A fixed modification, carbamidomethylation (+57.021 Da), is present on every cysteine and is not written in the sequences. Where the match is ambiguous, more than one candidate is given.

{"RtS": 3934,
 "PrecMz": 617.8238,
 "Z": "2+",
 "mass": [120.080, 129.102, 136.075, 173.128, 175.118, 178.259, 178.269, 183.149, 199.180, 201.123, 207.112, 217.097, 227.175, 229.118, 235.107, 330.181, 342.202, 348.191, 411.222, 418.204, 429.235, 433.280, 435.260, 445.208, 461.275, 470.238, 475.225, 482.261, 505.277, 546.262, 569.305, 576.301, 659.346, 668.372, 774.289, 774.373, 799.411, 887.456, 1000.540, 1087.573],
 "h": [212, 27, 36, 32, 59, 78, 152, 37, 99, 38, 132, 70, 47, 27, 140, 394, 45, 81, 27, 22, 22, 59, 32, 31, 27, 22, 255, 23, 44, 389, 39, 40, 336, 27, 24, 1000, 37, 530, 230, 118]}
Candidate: FSLIDLAGNER
Conf.: 99%
Modifications: none
Formula: C54H87N15O18
Mass error: -1.9 ppm
Matched intensity: 87%
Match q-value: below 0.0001
From protein: Kinesin-like protein (KIF2A, A0A8I5NA89)
Protein positions: 458-468
Observed mass: 1233.633 Da
Order not shown by the fragments: N9-E10
Interpreted peaks:
120.08	imm. F
173.13	internal SL-CO
175.12	y1+
199.18	internal LI-CO
201.12	internal SL
207.11	a2+
217.10	b2-H2O+
227.18	internal LI
229.12	internal ID
235.11	b2+
330.18	y6++
342.20	internal LID
348.19	b3+
418.20	y3+
429.24	internal SLID
433.28	a4+
461.28	b4+
475.23	y4+
546.26	y5+
576.30	b5+
659.35	y6+
774.37	y7+
887.46	y8+
1000.54	y9+
1087.57	y10+

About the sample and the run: Sample details: organism: Papio (baboon). The protein sample was treated with trypsin for digestion. Mass spectrometer: Orbitrap Fusion Lumos. Fragmentation method: HCD.